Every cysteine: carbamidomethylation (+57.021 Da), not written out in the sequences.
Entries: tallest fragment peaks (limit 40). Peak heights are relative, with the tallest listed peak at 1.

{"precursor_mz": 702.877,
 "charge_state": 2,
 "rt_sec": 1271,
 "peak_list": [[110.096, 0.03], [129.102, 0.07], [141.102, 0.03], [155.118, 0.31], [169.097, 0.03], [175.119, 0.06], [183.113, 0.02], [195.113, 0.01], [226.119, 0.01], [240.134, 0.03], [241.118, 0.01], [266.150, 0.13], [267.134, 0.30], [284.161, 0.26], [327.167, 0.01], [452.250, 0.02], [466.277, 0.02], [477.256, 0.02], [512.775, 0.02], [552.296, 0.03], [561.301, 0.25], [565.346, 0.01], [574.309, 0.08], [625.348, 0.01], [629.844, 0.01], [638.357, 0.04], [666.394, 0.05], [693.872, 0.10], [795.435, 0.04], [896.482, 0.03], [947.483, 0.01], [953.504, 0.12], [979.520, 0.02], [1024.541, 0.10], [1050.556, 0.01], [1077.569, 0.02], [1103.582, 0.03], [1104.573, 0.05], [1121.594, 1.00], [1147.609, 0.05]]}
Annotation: 141.102 (PA-CO internal), 169.097 (PA internal), 175.119 (y1), 226.119 (PAG internal), 266.150 (b2-H2O), 267.134 (b2-NH3), 284.161 (b2), 327.167 (PAGT internal), 452.250 (b4), 466.277 (y3), 477.256 (y8++), 512.775 (y9++), 552.296 (y10-H2O++), 561.301 (y10++), 565.346 (y4), 625.348 (y11++), 666.394 (y5), 693.872 (precursor-H2O++), 795.435 (y6), 896.482 (y7), 953.504 (y8), 1024.541 (y9), 1103.582 (y10-H2O), 1104.573 (y10-NH3), 1121.594 (y10)
Top hit: (+26)-EKPAGTETVYKR
Est. probability: 85%
Lower-ranked matches: none in contention
Modified residues: an acetaldehyde adduct on the N-terminus | Explained intensity: 79% | Bonds covered: 10 of 11 | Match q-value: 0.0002 | Observed mass: 1403.739 Da | Stretches of unproven order: Y10-K11

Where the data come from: In terms of species, the sample is from Prevotella intermedia ATCC 25611 = DSM 20706. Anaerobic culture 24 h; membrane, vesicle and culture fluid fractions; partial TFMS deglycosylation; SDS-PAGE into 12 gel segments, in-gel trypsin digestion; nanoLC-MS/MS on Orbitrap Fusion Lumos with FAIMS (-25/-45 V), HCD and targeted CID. Recorded for this sample: strain: ATCC 25611; medium: brain-heart infusion and tryptic soy broth with hemin, vitamin K and cysteine; time: 24 h growth. Cleaved with trypsin. The peptides were measured on Orbitrap Fusion Lumos.